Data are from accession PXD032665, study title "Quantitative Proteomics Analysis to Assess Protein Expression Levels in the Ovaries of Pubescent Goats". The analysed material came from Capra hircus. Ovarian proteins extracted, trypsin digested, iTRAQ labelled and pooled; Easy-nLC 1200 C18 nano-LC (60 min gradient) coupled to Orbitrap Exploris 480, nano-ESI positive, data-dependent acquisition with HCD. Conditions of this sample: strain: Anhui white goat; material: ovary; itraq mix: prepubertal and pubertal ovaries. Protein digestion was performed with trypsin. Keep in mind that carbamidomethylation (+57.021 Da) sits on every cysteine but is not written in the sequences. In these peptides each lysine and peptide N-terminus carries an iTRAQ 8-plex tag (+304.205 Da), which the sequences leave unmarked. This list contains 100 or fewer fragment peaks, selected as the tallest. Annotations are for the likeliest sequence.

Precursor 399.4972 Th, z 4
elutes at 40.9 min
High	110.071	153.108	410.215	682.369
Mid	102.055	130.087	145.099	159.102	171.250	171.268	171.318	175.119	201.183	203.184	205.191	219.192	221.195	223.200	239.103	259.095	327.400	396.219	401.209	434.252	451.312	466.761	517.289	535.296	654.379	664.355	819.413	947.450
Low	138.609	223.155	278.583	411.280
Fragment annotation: 102.055 [imm. E], 110.071 [imm. H], 401.209 [b_4-H2O++], 410.215 [b_4++], 434.252 [b_1], 451.312 [y_1], 466.761 [b_5++], 517.289 [b_2-H2O], 535.296 [b_2], 654.379 [a_3], 664.355 [b_3-H2O], 682.369 [b_3], 819.413 [b_4]
Hits: {"ETFHLVLK": 0.99}
Mods: only the fixed ones; Molecular formula: C61[13C]14H123N17[15N]2O18; Precursor error: -6.7 ppm; Explained intensity: 54%; Bonds covered: 6 of 7; Order not shown by the fragments: V6-L7